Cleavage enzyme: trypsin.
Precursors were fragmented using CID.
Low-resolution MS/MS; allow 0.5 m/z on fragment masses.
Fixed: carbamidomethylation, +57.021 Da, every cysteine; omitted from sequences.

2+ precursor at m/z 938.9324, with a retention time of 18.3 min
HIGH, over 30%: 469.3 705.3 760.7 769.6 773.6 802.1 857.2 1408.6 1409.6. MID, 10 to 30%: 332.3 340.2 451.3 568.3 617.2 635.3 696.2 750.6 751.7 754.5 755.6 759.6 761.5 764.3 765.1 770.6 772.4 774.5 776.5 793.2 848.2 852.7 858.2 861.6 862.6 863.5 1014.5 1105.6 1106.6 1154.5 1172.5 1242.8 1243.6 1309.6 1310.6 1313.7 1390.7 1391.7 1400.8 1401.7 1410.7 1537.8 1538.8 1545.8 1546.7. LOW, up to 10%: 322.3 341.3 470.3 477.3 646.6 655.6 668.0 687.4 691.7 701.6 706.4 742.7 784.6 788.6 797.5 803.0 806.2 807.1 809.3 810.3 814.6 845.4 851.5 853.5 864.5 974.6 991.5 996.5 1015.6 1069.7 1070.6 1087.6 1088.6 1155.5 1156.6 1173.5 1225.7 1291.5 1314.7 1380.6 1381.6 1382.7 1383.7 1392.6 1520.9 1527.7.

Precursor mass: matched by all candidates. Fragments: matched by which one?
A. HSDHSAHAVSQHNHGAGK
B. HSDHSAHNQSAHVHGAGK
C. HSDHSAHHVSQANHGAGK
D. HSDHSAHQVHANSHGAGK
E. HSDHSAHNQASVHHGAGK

HSDHSAHNQSAHVHGAGK (B). Series b and y, matched ions: 17 for A, 25 for B, 16 for C, 17 for D and 21 for E.

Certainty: very strong, 99%
Explained peaks:
322.3: b3-H2O
332.3: y4
340.2: b3
451.3: y5-H2O
469.3: y5
470.3: y5 13C
477.3: b4
568.3: y6
617.2: b6-H2O
635.3: b6
687.4: y7-H2O
705.3: y7
706.4: y7 13C
760.7: y15-H2O++
769.6: y15++
772.4: b7
773.6: b14++
776.5: y8
802.1: b15++
863.5: y9
864.5: y9 13C
974.6: y10-NH3
991.5: y10
996.5: b9-H2O
1014.5: b9
1015.6: b9 13C
1087.6: y11-H2O
1088.6: y11-NH3
1105.6: y11
1106.6: y11 13C
1154.5: b11-H2O
1172.5: b11
1173.5: b11 13C
1225.7: y12-NH3
1242.8: y12
1243.6: y12 13C
1291.5: b12-H2O
1309.6: b12
1310.6: b12 13C
1313.7: y13
1314.7: y13 13C
1380.6: a13
1383.7: y14-NH3
1390.7: b13-H2O
1391.7: b13-NH3
1392.6: b13-NH3 13C
1400.8: y14
1401.7: y14 13C
1408.6: b13
1409.6: b13 13C
1520.9: y15-NH3
1527.7: b14-H2O
1537.8: y15
1538.8: y15 13C
1545.8: b14
1546.7: b14 13C